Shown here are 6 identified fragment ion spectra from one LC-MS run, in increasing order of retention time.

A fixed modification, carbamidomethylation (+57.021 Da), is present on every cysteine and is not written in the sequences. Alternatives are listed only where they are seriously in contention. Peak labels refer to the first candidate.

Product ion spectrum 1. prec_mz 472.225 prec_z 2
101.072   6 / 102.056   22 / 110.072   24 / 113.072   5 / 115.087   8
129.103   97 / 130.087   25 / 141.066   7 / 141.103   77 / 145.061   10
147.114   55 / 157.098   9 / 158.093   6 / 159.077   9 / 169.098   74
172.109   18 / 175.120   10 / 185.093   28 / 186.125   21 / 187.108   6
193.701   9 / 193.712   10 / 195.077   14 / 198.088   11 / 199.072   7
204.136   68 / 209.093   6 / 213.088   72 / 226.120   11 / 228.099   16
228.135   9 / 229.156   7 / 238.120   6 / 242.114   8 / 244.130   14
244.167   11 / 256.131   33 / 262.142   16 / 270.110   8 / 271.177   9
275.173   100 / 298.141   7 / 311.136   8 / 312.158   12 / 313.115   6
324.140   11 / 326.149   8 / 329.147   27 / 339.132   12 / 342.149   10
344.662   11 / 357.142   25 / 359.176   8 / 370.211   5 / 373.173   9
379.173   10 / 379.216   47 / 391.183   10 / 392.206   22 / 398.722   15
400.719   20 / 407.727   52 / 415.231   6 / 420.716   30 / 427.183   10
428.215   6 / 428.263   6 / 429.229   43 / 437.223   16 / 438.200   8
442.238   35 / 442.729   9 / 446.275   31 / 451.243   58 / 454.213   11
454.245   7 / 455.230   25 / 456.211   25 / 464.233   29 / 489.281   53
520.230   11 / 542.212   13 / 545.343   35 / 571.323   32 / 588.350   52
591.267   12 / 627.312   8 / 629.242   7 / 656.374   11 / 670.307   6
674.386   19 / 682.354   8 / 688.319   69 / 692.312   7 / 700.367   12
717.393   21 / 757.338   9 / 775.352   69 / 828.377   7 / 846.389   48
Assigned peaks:
m/z 147.114: y1
m/z 262.142: y2
m/z 391.183: y3
m/z 520.230: y4
m/z 591.267: y5
m/z 688.319: y6
m/z 344.662: y6++
m/z 775.352: y7
m/z 846.389: y8
m/z 169.098: b2
m/z 256.131: b3
m/z 129.103: y1-H2O
m/z 130.087: y1-NH3
m/z 244.130: y2-H2O
m/z 373.173: y3-H2O
m/z 670.307: y6-H2O
m/z 757.338: y7-H2O
m/z 379.173: y7-H2O++
m/z 828.377: y8-H2O
m/z 238.120: b3-H2O
m/z 141.103: a2
m/z 228.135: a3
m/z 298.141: internal PAE
m/z 427.183: internal PAEE
m/z 542.212: internal PAEED
m/z 102.056: E immonium
Peptide: PASPAEEDK (confident, 99%)
Calculated mass: 942.4294 Da
Bond coverage: 8 of 8
From protein: Glucosidase 2 subunit beta (PRKCSH, P14314)

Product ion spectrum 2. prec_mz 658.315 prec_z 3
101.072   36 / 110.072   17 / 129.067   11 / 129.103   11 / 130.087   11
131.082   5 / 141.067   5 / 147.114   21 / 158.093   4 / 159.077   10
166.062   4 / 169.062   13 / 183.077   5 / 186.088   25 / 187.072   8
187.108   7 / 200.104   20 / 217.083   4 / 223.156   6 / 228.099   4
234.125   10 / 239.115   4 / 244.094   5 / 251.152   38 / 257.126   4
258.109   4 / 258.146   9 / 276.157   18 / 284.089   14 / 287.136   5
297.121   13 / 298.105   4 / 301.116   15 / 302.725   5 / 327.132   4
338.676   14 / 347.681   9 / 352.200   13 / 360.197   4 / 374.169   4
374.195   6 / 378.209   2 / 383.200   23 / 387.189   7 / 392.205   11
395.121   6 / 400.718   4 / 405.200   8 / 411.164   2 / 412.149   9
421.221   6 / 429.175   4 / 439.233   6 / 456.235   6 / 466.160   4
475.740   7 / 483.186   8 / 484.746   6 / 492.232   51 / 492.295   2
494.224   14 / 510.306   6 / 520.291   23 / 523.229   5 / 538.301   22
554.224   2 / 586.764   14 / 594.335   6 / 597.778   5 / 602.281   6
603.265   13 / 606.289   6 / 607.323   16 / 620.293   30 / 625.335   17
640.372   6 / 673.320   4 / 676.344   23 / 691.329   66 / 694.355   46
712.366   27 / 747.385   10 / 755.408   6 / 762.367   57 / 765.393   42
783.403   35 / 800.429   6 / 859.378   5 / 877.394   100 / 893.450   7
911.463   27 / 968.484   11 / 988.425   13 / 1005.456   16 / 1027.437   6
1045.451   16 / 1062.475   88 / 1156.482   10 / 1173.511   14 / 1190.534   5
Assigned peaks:
m/z 147.114: y1
m/z 276.157: y2
m/z 405.200: y3
m/z 492.232: y4
m/z 620.293: y5
m/z 691.329: y6
m/z 762.367: y7
m/z 877.394: y8
m/z 1005.456: y9
m/z 1062.475: y10
m/z 1190.534: y11
m/z 251.152: b2
m/z 352.200: b3
m/z 439.233: b4
m/z 538.301: b5
m/z 625.335: b6
m/z 712.366: b7
m/z 783.403: b8
m/z 392.205: b8++
m/z 911.463: b9
m/z 456.235: b9++
m/z 968.484: b10
m/z 484.746: b10++
m/z 606.289: b12++
m/z 129.103: y1-H2O
m/z 130.087: y1-NH3
m/z 258.146: y2-H2O
m/z 387.189: y3-H2O
m/z 602.281: y5-H2O
m/z 603.265: y5-NH3
m/z 673.320: y6-H2O
m/z 859.378: y8-H2O
m/z 988.425: y9-NH3
m/z 494.224: y9-H2O++
m/z 1045.451: y10-NH3
m/z 523.229: y10-NH3++
m/z 1173.511: y11-NH3
m/z 586.764: y11-H2O++
m/z 421.221: b4-H2O
m/z 520.291: b5-H2O
m/z 607.323: b6-H2O
m/z 694.355: b7-H2O
m/z 347.681: b7-H2O++
m/z 765.393: b8-H2O
m/z 383.200: b8-H2O++
m/z 893.450: b9-H2O
m/z 475.740: b10-H2O++
m/z 597.778: b12-NH3++
m/z 223.156: a2
m/z 510.306: a5
m/z 755.408: a8
m/z 131.082: internal SA-CO
m/z 141.067: internal SA-H2O
m/z 158.093: internal QG-CO
m/z 159.077: internal SA
m/z 186.088: internal QG
m/z 187.072: internal DA
m/z 187.108: internal SV
m/z 200.104: internal AQ
m/z 217.083: internal SE
m/z 239.115: internal HT
m/z 244.094: internal QD
m/z 257.126: internal AQG
m/z 258.109: internal DAA
m/z 287.136: internal SAQ
m/z 301.116: internal GQD
m/z 374.169: internal SSAQ
m/z 429.175: internal QGQD
m/z 101.072: Q immonium
m/z 110.072: H immonium
Peptide: LHTSVSSAQGQDAAQSEEK (confident, 99%)
Calculated mass: 1971.9134 Da
Bond coverage: 17 of 18
From protein: Cornulin (CRNN, Q9UBG3)

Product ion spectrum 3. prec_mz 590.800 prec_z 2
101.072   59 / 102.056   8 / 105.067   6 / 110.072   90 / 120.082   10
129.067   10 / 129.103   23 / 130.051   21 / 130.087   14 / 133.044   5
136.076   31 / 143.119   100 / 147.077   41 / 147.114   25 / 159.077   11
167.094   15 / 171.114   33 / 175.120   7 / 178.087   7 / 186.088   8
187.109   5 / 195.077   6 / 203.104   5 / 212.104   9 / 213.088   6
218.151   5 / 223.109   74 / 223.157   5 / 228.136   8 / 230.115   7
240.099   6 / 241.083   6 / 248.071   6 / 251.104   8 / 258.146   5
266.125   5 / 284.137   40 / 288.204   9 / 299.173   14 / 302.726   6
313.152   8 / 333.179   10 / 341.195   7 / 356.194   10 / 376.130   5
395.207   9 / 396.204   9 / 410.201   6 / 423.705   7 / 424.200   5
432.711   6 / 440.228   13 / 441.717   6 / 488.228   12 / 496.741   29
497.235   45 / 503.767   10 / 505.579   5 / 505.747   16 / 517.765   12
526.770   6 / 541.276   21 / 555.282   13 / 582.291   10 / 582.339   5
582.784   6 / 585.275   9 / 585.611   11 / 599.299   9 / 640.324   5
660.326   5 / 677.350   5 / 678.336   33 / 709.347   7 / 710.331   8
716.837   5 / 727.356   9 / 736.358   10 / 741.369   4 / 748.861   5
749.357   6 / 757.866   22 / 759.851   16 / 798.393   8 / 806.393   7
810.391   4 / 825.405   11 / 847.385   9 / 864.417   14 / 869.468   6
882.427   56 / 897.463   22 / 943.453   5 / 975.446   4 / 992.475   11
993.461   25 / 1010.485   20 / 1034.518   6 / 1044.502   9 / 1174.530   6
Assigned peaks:
m/z 147.077: y1
m/z 284.137: y2
m/z 440.228: y4
m/z 541.276: y5
m/z 678.336: y6
m/z 825.405: y7
m/z 882.427: y8
m/z 441.717: y8++
m/z 1010.485: y9
m/z 505.747: y9++
m/z 555.282: y10++
m/z 171.114: b2
m/z 299.173: b3
m/z 356.194: b4
m/z 640.324: b6
m/z 741.369: b7
m/z 798.393: b8
m/z 897.463: b9
m/z 1034.518: b10
m/z 517.765: b10++
m/z 129.067: y1-H2O
m/z 130.051: y1-NH3
m/z 266.125: y2-H2O
m/z 660.326: y6-H2O
m/z 864.417: y8-H2O
m/z 432.711: y8-H2O++
m/z 992.475: y9-H2O
m/z 993.461: y9-NH3
m/z 496.741: y9-H2O++
m/z 497.235: y9-NH3++
m/z 143.119: a2
m/z 869.468: a9
m/z 582.291: prec-NH3++
m/z 159.077: internal TG
m/z 186.088: internal QG
m/z 228.136: internal VQ
m/z 258.146: internal TGV
m/z 395.207: internal HTGV
m/z 101.072: Q immonium
m/z 110.072: H immonium
m/z 120.082: F immonium
Peptide: AVQGFHTGVHQ (confident, 99%)
Calculated mass: 1179.5785 Da
Bond coverage: 10 of 10
From protein: Suprabasin (SBSN, Q6UWP8)

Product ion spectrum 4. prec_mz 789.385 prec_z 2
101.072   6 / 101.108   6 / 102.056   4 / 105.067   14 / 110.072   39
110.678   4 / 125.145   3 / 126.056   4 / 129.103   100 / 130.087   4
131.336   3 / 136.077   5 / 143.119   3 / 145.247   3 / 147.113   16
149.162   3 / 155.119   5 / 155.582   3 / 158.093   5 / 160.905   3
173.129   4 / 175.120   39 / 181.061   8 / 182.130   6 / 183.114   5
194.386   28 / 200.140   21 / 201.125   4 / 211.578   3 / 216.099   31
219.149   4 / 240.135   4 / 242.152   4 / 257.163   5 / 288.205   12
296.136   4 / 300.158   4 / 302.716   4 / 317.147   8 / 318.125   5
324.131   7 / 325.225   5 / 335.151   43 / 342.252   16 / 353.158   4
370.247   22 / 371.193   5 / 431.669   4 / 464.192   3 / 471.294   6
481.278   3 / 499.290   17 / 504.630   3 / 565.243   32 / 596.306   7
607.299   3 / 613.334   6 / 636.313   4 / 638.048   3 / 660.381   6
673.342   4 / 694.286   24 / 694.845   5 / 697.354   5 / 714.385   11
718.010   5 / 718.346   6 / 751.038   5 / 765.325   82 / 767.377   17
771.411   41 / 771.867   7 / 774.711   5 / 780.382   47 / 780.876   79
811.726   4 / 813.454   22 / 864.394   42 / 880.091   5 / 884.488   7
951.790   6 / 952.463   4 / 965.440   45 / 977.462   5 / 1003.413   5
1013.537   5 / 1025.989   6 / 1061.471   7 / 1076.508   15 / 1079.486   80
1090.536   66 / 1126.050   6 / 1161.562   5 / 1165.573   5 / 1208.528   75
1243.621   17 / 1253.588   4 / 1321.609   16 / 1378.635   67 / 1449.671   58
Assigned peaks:
m/z 175.120: y1
m/z 335.151: y2
m/z 464.192: y3
m/z 565.243: y4
m/z 694.286: y5
m/z 765.325: y6
m/z 864.394: y7
m/z 965.440: y8
m/z 1079.486: y9
m/z 1208.528: y10
m/z 1321.609: y11
m/z 1378.635: y12
m/z 1449.671: y13
m/z 200.140: b2
m/z 257.163: b3
m/z 370.247: b4
m/z 499.290: b5
m/z 613.334: b6
m/z 714.385: b7
m/z 813.454: b8
m/z 884.488: b9
m/z 1013.537: b10
m/z 1243.621: b12
m/z 158.093: y1-NH3
m/z 318.125: y2-NH3
m/z 1061.471: y9-H2O
m/z 182.130: b2-H2O
m/z 183.114: b2-NH3
m/z 240.135: b3-NH3
m/z 481.278: b5-H2O
m/z 596.306: b6-NH3
m/z 697.354: b7-NH3
m/z 101.108: a1
m/z 342.252: a4
m/z 471.294: a5
m/z 780.382: prec-H2O++
m/z 780.876: prec-NH3++
m/z 173.129: internal TV-CO
m/z 201.125: internal TV
m/z 216.099: internal NT
m/z 242.152: internal AGL
m/z 300.158: internal GLE
m/z 371.193: internal AGLE
m/z 102.056: E immonium
Peptide: KAGLENTVAETECR (confident, 99%)
Calculated mass: 1576.7515 Da
Bond coverage: 13 of 13
From protein: Keratin, type I cytoskeletal 13 (KRT13, P13646)

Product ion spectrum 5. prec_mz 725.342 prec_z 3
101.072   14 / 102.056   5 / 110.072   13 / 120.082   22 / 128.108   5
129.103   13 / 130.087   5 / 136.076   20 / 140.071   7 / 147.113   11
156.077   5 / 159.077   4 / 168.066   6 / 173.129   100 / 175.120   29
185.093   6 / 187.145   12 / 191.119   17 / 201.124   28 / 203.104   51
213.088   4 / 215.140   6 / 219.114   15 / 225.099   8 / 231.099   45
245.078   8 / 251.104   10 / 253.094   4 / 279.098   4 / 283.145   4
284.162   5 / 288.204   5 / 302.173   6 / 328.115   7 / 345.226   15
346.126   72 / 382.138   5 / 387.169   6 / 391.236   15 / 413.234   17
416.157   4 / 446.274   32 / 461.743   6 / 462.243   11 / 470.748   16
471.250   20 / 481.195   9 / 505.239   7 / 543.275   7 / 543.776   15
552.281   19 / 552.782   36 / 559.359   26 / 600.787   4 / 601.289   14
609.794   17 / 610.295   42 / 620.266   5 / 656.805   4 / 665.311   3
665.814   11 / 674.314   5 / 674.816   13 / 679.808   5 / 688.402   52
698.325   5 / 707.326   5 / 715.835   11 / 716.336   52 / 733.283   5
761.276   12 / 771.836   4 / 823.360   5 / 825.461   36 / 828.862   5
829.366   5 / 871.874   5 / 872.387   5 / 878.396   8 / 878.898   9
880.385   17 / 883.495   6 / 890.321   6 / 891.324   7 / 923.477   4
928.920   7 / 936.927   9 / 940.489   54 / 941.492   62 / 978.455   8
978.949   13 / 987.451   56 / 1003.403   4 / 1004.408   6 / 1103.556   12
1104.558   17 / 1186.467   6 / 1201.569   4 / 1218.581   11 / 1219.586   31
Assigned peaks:
m/z 175.120: y1
m/z 288.204: y2
m/z 345.226: y3
m/z 446.274: y4
m/z 559.359: y5
m/z 688.402: y6
m/z 825.461: y7
m/z 413.234: y7++
m/z 940.489: y8
m/z 470.748: y8++
m/z 1103.556: y9
m/z 552.281: y9++
m/z 1218.581: y10
m/z 609.794: y10++
m/z 674.314: y11++
m/z 461.743: y8-H2O++
m/z 543.275: y9-H2O++
m/z 600.787: y10-H2O++
m/z 665.311: y11-H2O++
m/z 715.835: y12-H2O++
m/z 328.115: internal TED-H2O
m/z 346.126: internal TED
m/z 382.138: internal DHE
m/z 416.157: internal YDH
m/z 102.056: E immonium
m/z 110.072: H immonium
m/z 120.082: F immonium
m/z 136.076: Y immonium
m/z 941.492: y8 M+1
Peptide: [+42.0106]-GKYFSTTEDYDHEITGLR (confident, 98%)
Calculated mass: 2172.9964 Da
Bond coverage: 11 of 17
From protein: Pancreatic adenocarcinoma up-regulated factor (ZG16B, Q96DA0)

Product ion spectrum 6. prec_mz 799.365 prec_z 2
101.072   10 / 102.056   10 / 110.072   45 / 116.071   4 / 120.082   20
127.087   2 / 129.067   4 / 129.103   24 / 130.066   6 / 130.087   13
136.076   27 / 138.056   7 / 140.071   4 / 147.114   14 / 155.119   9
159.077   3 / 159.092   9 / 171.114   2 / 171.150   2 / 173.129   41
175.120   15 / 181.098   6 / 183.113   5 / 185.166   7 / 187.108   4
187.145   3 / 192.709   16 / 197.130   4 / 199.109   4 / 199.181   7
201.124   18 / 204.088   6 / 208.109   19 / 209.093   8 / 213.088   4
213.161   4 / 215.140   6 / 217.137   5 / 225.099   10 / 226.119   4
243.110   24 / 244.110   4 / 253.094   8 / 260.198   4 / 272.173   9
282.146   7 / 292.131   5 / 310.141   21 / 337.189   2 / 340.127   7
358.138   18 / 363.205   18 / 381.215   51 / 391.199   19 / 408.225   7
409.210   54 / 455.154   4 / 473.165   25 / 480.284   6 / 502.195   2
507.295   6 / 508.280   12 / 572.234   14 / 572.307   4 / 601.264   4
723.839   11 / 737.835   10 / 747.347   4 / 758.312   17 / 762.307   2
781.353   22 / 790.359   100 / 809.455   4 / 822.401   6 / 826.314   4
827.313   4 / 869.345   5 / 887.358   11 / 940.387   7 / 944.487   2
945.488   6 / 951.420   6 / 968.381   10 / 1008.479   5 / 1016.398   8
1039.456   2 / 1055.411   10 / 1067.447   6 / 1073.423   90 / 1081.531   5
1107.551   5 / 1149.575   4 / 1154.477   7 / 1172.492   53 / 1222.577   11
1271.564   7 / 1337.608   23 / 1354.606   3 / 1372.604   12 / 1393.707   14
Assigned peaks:
m/z 243.110: y2
m/z 358.138: y3
m/z 473.165: y4
m/z 572.234: y5
m/z 758.312: y6
m/z 887.358: y7
m/z 1016.398: y8
m/z 1073.423: y9
m/z 1172.492: y10
m/z 1271.564: y11
m/z 1372.604: y12
m/z 226.119: b2
m/z 225.099: y2-H2O
m/z 340.127: y3-H2O
m/z 455.154: y4-H2O
m/z 869.345: y7-H2O
m/z 1055.411: y9-H2O
m/z 1154.477: y10-H2O
m/z 1354.606: y12-H2O
m/z 208.109: b2-H2O
m/z 209.093: b2-NH3
m/z 310.141: b3-NH3
m/z 408.225: b4-H2O
m/z 409.210: b4-NH3
m/z 507.295: b5-H2O
m/z 508.280: b5-NH3
m/z 822.401: b8-H2O
m/z 1008.479: b9-H2O
m/z 1107.551: b10-H2O
m/z 1222.577: b11-H2O
m/z 1337.608: b12-H2O
m/z 737.835: b13-H2O++
m/z 101.072: a1
m/z 790.359: prec-H2O++
m/z 171.114: internal PT-CO
m/z 173.129: internal TV-CO
m/z 181.098: internal PT-H2O
m/z 183.113: internal TV-H2O
m/z 199.109: internal PT
m/z 201.124: internal TV
m/z 253.094: internal DH
m/z 502.195: internal GEEW
m/z 102.056: E immonium
m/z 110.072: H immonium
m/z 159.092: W immonium
Peptide: QPTVVGEEWVDDHS (confident, 99%)
Calculated mass: 1596.7056 Da
Bond coverage: 11 of 13
From protein: Cornulin (CRNN, Q9UBG3)

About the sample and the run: Biological source: Homo sapiens. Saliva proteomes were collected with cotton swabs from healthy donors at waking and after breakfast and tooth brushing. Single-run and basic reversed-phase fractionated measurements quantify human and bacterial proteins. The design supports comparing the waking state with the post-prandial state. Experimental condition: material: saliva; clinical group: healthy. The spectra were recorded with HCD fragmentation.